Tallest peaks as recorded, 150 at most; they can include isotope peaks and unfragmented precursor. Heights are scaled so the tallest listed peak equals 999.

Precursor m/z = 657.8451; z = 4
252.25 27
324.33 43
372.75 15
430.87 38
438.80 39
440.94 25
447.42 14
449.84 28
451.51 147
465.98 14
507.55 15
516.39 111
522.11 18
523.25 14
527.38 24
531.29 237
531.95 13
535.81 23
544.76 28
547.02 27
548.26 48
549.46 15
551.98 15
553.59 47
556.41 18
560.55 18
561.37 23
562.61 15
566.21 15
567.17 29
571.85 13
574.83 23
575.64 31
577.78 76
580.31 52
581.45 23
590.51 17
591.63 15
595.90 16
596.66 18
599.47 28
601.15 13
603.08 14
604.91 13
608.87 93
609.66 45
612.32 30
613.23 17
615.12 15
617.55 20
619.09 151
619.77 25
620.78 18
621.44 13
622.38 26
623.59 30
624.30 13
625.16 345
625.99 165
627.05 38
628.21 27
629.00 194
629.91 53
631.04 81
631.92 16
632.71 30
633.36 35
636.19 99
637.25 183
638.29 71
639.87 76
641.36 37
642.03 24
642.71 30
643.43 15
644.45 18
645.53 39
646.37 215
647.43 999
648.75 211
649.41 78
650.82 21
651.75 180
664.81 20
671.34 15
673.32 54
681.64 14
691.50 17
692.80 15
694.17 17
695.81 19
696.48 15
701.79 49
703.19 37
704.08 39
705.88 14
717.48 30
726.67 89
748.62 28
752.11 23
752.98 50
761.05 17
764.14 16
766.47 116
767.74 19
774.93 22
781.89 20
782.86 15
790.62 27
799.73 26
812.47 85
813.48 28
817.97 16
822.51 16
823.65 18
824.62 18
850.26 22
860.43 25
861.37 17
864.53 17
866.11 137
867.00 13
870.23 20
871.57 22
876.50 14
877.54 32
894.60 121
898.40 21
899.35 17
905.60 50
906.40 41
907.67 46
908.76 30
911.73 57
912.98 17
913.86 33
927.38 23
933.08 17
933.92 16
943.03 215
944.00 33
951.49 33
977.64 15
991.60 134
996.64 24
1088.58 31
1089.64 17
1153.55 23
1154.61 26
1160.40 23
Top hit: (tmtpro)-ENVPPGPEVC(cam)ITHQEGEK(tmtpro)
Confidence in the match: 99%
PTMs: a TMTpro tag on the N-terminus, carbamidomethylation on C10 and a TMTpro tag on K18
Chemical formula: C101[13C]14H184N26[15N]4O37S
Matched intensity: 33%
Protein match: LIM domain and actin-binding protein 1 (LIMA1, Q9UHB6)
Protein positions: 307-324
Species: Homo sapiens
Neutral mass: 2627.351 Da
Order not fixed by the main ion series: E1-N2, P5-G6, P7-T12, H13-Q14, G16-E17
Explained peaks: 451.51 y1, 637.25 y3, 766.47 y4, 516.39 y6++, 866.11 y12++, 943.03 y14++, 991.60 y15++, 548.26 b2, 647.43 b3, 898.40 b6, 531.29 b2-NH3, 894.60 y5 or y13++, 549.46 b2 13C, 638.29 y3 13C

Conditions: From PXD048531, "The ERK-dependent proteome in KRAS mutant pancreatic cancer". The sample originates from Homo sapiens. Sample details: material: cultured cells; health: pancreatic ductal adenocarcinoma (KRAS mutant); extract: total peptides (global proteome); multiplexed conditions: SCH772984 1 uM vs vehicle (DMSO), 1 h and 24 h; fraction: 8. Protease for the digest: trypsin. Recorded with CID fragmentation (instrument: Orbitrap Fusion Lumos). Fragments were measured at unit resolution, so match them within 0.5 m/z.